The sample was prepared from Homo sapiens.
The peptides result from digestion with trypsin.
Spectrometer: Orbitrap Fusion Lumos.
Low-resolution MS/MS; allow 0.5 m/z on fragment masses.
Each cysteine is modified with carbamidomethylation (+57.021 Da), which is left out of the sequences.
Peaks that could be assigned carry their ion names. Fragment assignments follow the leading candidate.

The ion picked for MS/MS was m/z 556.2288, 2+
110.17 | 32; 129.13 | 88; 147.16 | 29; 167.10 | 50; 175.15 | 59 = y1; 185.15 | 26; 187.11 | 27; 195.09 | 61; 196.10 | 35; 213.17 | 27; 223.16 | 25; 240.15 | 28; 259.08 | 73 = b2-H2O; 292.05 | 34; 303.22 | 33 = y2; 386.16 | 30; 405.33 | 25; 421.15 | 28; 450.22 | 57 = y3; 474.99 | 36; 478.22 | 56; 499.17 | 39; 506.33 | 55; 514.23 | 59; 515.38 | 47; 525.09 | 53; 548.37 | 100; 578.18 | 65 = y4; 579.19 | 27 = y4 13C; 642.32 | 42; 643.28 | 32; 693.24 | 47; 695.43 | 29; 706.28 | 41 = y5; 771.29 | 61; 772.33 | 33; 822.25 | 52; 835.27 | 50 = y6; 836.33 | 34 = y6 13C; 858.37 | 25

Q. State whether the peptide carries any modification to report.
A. Reportable modification: yes; oxidation on M2 and oxidation on M6.

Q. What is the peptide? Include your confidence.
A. EM(ox)EQQM(ox)QR [high]

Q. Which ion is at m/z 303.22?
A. It is y2 at m/z 303.22: the last 2 residues (QR), charge 1+.

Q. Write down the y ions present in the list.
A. y1, y2, y3, y4, y5 and y6.